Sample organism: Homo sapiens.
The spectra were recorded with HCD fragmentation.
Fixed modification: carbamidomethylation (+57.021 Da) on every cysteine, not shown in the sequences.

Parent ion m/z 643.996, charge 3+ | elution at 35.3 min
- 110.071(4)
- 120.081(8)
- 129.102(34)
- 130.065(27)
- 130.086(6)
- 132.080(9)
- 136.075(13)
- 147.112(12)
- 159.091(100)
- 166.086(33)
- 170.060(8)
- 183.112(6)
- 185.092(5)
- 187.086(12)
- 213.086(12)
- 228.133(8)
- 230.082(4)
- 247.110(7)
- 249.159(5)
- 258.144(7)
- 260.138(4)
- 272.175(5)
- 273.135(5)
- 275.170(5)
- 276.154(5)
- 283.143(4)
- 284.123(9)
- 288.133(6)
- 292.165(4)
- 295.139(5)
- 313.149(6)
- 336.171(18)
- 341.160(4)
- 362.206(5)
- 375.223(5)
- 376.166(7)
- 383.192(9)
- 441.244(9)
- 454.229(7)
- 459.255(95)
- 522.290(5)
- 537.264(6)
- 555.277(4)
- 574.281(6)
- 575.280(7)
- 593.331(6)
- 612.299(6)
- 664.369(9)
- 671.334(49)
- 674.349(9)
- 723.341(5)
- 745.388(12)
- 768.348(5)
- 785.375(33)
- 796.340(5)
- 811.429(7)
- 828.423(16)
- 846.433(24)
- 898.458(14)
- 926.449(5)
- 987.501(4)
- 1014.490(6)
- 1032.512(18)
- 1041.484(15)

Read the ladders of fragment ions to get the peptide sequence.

The precursor's neutral mass is 1928.966 Da, given m/z 643.996 and charge 3+.

In the y series, reading runs from the C-terminus and begins at water plus a proton (19.018):
y1 147.112: +128.094 = K
y2 275.170: +128.058 = Q
y3 362.206: +87.036 = S
y4 459.255: +97.049 = P
y5 574.281: +115.026 = D
y6 671.334: +97.053 = P
y7 785.375: +114.041 = N
y8 898.458: +113.083 = L/I
Gap from the last y ion to MH+: 1031.52 = a stretch that the mass alone does not identify

b series, N-terminal residue first, counted from a proton (1.007):
b2 292.165: +291.158 = a gap consistent with K + Y
b? 575.280: +283.115 = a gap consistent with P + W
b? 674.349: +99.069 = V
b? 745.388: +71.039 = A
b? 846.433: +101.045 = T
b? 1032.512: +186.079 = W

Partial sequence: [291.158][283.115]VATWLNPDPSQK. L is written for L/I.

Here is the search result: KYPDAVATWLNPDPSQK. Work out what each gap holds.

KY accounts for the 291.158 gap (calc. 291.158).
PDA accounts for the 283.115 gap (calc. 283.117).
Total: 1928.963 Da calculated, 1928.966 Da from the precursor.

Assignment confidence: very strong
Matched peaks: 129.102: y1-H2O | 130.086: y1-NH3 | 136.075: imm(Y) | 147.112: y1 | 159.091: imm(W) | 185.092: int. PS | 213.086: int. PD | 228.133: int. LN | 258.144: y2-NH3 | 260.138: int. TW-CO | 275.170: y2 | 284.123: int. PDA | 288.133: int. TW | 292.165: b2 | 295.139: int. PSQ-H2O | 313.149: int. PSQ | 336.171: y6++ | 362.206: y3 | 383.192: int. PDAV | 441.244: y4-H2O | 454.229: int. PDAVA | 459.255: y4 | 555.277: int. PDAVAT | 574.281: y5 | 575.280: b5 | 671.334: y6 | 674.349: b6 | 745.388: b7 | 768.348: y7-NH3 | 785.375: y7 | 846.433: b8 | 898.458: y8 | 1032.512: b9